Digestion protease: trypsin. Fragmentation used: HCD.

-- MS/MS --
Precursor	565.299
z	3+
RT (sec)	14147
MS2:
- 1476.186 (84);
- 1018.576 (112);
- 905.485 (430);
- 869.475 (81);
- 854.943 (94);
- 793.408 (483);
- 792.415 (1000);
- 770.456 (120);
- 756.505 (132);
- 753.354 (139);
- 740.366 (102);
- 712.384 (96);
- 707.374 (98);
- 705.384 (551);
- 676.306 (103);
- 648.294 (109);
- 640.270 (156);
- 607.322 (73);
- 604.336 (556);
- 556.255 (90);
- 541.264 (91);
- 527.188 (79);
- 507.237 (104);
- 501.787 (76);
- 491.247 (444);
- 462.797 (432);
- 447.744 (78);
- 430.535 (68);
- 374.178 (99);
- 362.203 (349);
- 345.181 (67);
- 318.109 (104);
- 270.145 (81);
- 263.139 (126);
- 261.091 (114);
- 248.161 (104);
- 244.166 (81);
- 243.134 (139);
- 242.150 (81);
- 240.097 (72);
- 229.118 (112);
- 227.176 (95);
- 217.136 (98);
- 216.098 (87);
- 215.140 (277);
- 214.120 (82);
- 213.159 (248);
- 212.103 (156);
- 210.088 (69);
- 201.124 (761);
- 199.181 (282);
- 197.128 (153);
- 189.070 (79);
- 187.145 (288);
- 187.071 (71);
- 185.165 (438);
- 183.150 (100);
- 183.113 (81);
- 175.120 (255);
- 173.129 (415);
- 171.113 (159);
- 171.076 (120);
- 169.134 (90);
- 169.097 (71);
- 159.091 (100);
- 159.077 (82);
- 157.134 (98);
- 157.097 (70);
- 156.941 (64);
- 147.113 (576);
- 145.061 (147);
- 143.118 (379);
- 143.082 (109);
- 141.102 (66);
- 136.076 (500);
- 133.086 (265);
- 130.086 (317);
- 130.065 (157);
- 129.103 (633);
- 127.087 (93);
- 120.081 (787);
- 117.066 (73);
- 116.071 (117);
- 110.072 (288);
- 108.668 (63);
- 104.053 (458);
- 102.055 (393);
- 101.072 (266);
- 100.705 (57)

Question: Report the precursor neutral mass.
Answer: Applying (m/z − 1.00728) × 3 yields 1692.875 Da.

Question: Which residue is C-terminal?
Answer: Lysine, i.e. K.

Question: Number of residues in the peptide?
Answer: 16 residues in total.

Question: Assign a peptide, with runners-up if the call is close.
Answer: {"GSTGMEILLSTLENTK": "almost certain"}

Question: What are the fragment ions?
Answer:
- y(1), 147.11
- y(2), 248.16
- y(3), 362.20
- y(4), 491.25
- y(5), 604.34
- y(6), 705.38
- y(7), 792.42
- y(8), 905.49
- y(9), 1018.58
- b(2), 145.06
- b(7), 676.31
- y(1)-H2O, 129.10
- y(1)-NH3, 130.09
- y(2)-NH3++, 116.07
- y(3)-NH3, 345.18
- a(2), 117.07
- internal-MEI, 374.18
- immonium E, 102.06
- immonium M, 104.05

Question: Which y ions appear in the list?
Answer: y1, y2, y3, y4, y5, y6, y7, y8 and y9.